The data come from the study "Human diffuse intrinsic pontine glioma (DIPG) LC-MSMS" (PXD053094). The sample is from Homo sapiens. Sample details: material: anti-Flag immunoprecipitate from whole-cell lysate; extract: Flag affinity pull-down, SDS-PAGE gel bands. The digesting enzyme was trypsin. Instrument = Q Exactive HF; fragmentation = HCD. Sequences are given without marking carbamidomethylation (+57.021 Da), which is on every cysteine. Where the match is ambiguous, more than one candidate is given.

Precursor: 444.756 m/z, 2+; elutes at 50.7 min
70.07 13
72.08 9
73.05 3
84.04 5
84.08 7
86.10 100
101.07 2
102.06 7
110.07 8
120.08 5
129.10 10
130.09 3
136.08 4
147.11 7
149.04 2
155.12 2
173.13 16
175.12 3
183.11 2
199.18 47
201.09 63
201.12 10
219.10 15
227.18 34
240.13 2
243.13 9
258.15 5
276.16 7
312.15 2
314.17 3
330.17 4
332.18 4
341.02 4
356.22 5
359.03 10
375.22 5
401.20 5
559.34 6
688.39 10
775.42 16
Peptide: LSELAVEK - 0.99
PTMs: none
Elemental formula: C39H69N9O14
Protein match: WD repeat and HMG-box DNA-binding protein 1 (WDHD1, O75717)
Protein positions: 812-819
Stretches of unproven order: L4-A5
Marked peaks: 72.08: immonium V | 84.04: immonium E-H2O | 84.08: immonium K-NH3 | 86.10: immonium L/I | 102.06: immonium E | 129.10: y1-H2O | 130.09: y1-NH3 | 147.11: y1 | 173.13: a2 | 183.11: b2-H2O | 201.12: b2 | 243.13: internal EL | 258.15: y2-H2O | 276.16: y2 | 312.15: b3-H2O | 314.17: internal ELA | 330.17: b3 | 375.22: y3 | 401.20: internal SELA | 559.34: y5 | 688.39: y6 | 775.42: y7